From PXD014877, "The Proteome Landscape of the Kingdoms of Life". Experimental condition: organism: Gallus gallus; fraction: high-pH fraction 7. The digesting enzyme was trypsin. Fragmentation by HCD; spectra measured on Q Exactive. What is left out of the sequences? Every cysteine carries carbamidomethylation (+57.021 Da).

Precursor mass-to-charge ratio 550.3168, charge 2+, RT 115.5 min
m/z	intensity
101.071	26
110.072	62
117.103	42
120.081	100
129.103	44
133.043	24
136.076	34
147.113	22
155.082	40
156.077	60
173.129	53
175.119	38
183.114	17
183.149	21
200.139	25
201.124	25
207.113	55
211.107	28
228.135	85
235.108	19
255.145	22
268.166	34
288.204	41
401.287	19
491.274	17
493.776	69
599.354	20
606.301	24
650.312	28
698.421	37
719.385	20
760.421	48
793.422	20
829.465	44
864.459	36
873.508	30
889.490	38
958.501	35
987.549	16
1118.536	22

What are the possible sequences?
LPGLIDVHVH (confident, 99%)

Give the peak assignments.
- 493.776: y9^2
- 110.072: Imm-H
- 156.077: y1
- 889.490: y8
- 268.166: b3
- 606.301: y5
- 255.145: y2
- 183.149: a2
- 719.385: y6
- 491.274: y4

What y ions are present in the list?
y1, y2, y4, y5, y6, y8 and y9.